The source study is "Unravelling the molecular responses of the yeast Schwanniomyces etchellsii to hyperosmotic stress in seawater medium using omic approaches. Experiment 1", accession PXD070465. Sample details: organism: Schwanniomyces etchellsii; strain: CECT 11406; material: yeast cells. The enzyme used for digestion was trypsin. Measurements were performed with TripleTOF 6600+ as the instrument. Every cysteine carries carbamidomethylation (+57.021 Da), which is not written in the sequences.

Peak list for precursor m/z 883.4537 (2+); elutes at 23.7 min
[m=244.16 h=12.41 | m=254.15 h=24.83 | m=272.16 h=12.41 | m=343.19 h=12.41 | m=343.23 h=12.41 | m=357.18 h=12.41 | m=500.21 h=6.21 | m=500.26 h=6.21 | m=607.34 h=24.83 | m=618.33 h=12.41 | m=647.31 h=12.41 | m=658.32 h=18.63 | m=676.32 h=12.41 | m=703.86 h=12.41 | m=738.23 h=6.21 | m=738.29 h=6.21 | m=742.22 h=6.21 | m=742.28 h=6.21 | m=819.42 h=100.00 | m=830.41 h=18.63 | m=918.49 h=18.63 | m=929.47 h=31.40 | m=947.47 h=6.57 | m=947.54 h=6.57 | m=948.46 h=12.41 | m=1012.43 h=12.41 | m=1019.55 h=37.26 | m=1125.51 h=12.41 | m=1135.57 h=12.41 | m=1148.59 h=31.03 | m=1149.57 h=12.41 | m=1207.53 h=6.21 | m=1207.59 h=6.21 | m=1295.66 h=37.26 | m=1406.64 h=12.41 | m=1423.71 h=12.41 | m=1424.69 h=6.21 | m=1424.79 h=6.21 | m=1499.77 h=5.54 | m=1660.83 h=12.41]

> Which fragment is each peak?
607.34,y5
819.42,y7
918.49,y8
1019.55,y9
1148.59,y10
1295.66,y11
1423.71,y12
272.16,b3
343.19,b4
618.33,b6
947.47,b9
254.15,b3-H2O
830.41,b8-H2O
929.47,b9-H2O
244.16,a3

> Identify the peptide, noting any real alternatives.
GITAQFETVPDPTYVK 99%

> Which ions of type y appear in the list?
y5, y7, y8, y9, y10, y11 and y12.

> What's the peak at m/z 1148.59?
m/z 1148.59 is y10: the last 10 residues (ETVPDPTYVK), charge 1+.